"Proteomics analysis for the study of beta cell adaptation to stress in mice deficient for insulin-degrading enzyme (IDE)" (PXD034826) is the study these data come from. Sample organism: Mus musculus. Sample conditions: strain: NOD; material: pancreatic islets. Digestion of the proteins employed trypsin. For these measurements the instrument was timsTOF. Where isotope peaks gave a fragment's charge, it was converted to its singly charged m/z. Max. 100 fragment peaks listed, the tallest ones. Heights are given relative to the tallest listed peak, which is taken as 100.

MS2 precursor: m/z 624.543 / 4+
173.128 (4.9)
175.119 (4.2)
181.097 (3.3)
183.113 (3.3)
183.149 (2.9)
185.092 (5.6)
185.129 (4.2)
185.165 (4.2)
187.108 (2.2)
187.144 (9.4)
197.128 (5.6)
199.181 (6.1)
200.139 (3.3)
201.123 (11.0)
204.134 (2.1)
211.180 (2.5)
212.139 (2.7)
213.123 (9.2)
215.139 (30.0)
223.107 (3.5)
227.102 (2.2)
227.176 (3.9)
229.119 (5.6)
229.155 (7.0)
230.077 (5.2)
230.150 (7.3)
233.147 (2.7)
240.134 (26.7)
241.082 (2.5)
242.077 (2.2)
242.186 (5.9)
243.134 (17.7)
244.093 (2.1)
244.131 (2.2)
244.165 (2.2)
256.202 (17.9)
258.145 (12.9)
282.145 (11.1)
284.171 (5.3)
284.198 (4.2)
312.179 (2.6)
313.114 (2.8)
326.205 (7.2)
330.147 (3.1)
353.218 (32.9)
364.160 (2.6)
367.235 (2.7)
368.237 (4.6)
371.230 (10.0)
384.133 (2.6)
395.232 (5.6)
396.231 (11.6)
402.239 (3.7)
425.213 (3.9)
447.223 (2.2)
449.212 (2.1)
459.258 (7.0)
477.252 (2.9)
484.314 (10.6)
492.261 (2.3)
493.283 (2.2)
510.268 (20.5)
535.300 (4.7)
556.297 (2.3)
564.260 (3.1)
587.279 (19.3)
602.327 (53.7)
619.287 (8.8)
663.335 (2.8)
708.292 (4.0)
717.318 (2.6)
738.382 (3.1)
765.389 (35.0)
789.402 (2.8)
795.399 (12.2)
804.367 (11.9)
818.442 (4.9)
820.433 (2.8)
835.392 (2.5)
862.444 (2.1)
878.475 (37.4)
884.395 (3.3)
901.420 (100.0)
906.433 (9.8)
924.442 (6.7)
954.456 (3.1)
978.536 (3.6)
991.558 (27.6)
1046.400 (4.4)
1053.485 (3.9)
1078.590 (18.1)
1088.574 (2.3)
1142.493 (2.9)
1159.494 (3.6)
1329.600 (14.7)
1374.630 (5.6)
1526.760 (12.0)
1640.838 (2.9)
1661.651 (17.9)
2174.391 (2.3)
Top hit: (cam)-LLEQWEKDDDIEEGDLPEHK (30%)
Precursor neutral mass: 2494.143 Da
Interpreted peaks: {"510.268": "y_4", "256.202": "a_2", "1329.600": "b_10", "795.399": "y_7", "906.433": "y_8-H2O", "924.442": "y_8", "395.232": "b_3-H2O", "284.171": "y_2", "284.198": "b_2", "1053.485": "y_9", "738.382": "y_6", "312.179": "y_5++", "492.261": "y_4-H2O"}